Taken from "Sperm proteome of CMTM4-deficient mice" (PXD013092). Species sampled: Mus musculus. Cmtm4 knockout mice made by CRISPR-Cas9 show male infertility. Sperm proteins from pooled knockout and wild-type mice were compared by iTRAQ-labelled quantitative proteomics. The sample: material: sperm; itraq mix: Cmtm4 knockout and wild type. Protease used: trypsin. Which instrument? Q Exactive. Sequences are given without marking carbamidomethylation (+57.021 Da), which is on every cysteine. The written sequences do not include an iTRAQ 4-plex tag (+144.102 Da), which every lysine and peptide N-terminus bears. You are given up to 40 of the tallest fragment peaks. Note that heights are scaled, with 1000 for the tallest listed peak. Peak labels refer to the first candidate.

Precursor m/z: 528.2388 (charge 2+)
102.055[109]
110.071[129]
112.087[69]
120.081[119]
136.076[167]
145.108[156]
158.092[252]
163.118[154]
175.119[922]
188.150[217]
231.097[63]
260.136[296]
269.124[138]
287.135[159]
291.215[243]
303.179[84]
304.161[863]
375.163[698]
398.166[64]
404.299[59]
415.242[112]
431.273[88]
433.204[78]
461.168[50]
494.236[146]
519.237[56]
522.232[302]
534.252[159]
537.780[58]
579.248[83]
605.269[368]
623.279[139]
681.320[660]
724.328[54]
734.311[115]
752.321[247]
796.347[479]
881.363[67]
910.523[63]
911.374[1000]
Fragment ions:
  102.055 immonium E
  112.087 immonium R-NH3
  120.081 immonium F
  145.108 tag ion
  158.092 y1-NH3
  175.119 y1
  231.097 int TE
  260.136 b1
  287.135 y2-NH3
  304.161 y2
  375.163 b2
  433.204 y3
  494.236 a3
  519.237 prec-H2O^2+
  522.232 b3
  534.252 y4
  605.269 b4-H2O
  623.279 b4
  681.320 y5
  724.328 a5
  734.311 b5-H2O
  752.321 b5
  796.347 y6
  881.363 b6
Possible identities:
1. DDFTEER: almost certain, 99%
PTMs: only the fixed ones
Monoisotopic mass: 1054.4689 Da
Bonds covered: 6 of 6
From protein: Succinate dehydrogenase [ubiquinone] iron-sulfur subunit, mitochondrial (Sdhb, Q9CQA3)
Protein's organism: Mus musculus
Residues whose order the peaks leave open: none